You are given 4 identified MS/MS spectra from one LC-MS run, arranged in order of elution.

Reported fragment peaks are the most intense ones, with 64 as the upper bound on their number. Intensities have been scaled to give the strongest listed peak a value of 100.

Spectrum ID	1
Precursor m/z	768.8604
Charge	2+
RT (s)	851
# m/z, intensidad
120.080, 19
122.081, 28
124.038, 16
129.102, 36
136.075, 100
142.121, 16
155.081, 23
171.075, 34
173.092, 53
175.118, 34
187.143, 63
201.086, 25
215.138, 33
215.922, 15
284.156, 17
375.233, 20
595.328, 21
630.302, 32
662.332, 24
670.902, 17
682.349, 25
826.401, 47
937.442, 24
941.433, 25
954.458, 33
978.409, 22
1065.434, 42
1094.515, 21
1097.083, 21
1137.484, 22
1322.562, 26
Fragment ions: [(175.12, "y1 +R"), (630.30, "y6"), (978.41, "y10"), (1065.43, "y11 +S"), (1322.56, "y14 +SVA"), (215.14, "b2 +TI"), (284.16, "b3-18"), (187.14, "a2")]
Sequence: TISVASSCASPGTPCR 0.90
Theoretical neutral mass: 1535.7072 Da
Bonds covered: 5 of 15
Protein: Kallikrein-14 (Klk14, Q8CGR5)
Residues: 128-143
Neutral mass: 1535.706 Da

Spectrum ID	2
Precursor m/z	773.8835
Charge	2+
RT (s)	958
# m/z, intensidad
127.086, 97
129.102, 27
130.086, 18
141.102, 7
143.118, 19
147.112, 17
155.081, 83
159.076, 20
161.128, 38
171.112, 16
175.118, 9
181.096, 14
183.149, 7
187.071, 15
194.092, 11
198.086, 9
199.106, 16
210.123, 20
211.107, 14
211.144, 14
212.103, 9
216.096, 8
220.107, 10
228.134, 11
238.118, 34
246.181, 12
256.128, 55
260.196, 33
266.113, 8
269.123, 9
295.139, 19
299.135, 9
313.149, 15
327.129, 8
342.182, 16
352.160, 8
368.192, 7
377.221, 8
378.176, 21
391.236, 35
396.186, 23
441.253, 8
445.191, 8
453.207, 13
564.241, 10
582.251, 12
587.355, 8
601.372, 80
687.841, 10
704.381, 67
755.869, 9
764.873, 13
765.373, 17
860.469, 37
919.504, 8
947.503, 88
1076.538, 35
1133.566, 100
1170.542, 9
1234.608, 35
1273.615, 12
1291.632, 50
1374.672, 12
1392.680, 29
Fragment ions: [(175.12, "y1 +R"), (860.47, "y7"), (947.50, "y8 +S"), (1076.54, "y9 +E"), (1291.63, "y11 +SQ"), (1392.68, "y12 +T"), (155.08, "b2 +GP"), (256.13, "b3 +T"), (1273.62, "y11-18"), (1374.67, "y12-18"), (687.84, "y12-18^2"), (238.12, "b3-18"), (453.21, "b5-18"), (582.25, "b6-18"), (127.09, "a2"), (228.13, "a3"), (764.87, "precursor-18^2"), (765.37, "precursor-17^2"), (171.11, "internal PT-28"), (181.10, "internal PT-18"), (198.09, "internal SQ-18"), (199.11, "internal PT"), (216.10, "internal SQ")]
Sequence: GPTSQESQLNAMKR 0.90
Theoretical neutral mass: 1545.7569 Da
Bonds covered: 6 of 13
Protein: Integrator complex subunit 12 (Ints12, Q9D168)
Residues: 433-446
Neutral mass: 1545.752 Da

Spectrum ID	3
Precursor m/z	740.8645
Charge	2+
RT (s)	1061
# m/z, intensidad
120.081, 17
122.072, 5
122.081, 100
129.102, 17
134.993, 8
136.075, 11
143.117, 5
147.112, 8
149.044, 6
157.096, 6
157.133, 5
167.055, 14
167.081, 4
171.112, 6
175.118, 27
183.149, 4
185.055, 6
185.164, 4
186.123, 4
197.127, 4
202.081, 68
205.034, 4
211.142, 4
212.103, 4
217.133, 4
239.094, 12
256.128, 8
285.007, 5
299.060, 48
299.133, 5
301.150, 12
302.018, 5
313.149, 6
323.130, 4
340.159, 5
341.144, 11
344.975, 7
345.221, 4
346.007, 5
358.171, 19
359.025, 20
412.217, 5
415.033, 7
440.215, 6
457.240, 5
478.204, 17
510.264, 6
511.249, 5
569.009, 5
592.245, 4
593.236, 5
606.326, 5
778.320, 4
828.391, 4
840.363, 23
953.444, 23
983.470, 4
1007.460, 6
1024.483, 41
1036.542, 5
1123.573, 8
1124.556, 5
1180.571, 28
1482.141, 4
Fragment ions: [(175.12, "y1 +R"), (478.20, "y4 +CAE"), (592.25, "y5 +N"), (840.36, "y7 +TF"), (953.44, "y8 +L"), (1024.48, "y9 +A"), (1180.57, "y11 +GV"), (202.08, "b2 +SN"), (301.15, "b3 +V"), (358.17, "b4 +G"), (457.24, "b5 +V"), (1007.46, "y9-17"), (185.06, "b2-17"), (340.16, "b4-18"), (341.14, "b4-17"), (440.22, "b5-17"), (510.26, "b6-18"), (511.25, "b6-17"), (129.10, "internal VG-28"), (143.12, "internal VA-28"), (157.10, "internal VG"), (171.11, "internal VA"), (120.08, "immonium F")]
Sequence: SNVGVALTFNCAER 0.99
Theoretical neutral mass: 1479.7140 Da
Bonds covered: 9 of 13
Protein: Cartilage intermediate layer protein 1 (Cilp, Q66K08)
Residues: 1109-1122
Neutral mass: 1479.714 Da

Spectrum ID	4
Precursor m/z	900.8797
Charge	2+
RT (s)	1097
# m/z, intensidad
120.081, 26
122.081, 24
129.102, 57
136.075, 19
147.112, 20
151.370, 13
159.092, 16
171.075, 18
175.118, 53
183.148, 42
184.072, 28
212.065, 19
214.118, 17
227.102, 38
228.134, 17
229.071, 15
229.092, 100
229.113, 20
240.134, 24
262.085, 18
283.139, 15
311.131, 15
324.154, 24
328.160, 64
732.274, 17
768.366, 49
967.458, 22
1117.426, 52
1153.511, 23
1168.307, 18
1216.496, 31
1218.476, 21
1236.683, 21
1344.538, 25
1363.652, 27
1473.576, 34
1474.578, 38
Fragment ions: [(175.12, "y1 +R"), (1117.43, "y10"), (1216.50, "y11 +V"), (1344.54, "y12 +Q"), (1473.58, "y13 +E"), (229.09, "b2 +NN"), (328.16, "b3 +V"), (212.07, "b2-17"), (311.13, "b3-17"), (120.08, "immonium F"), (1474.58, "y13 M+1")]
Sequence: NNVEQVCCSFECQAAR 0.90
Theoretical neutral mass: 1799.7389 Da
Bonds covered: 6 of 15
Protein: Collagen alpha-1(VI) chain (Col6a1, Q04857)
Residues: 240-255
Neutral mass: 1799.745 Da

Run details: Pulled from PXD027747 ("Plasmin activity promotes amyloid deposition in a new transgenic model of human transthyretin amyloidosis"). Organism of origin: Mus musculus. Congo red positive areas laser capture microdissected from formalin-fixed paraffin sections, Zwittergent/EDTA extraction, DTT reduction, trypsin digestion; nanoLC Easy-Spray C18 on Q Exactive Plus, HCD top 10. Protease used: trypsin. The data were collected using HCD fragmentation.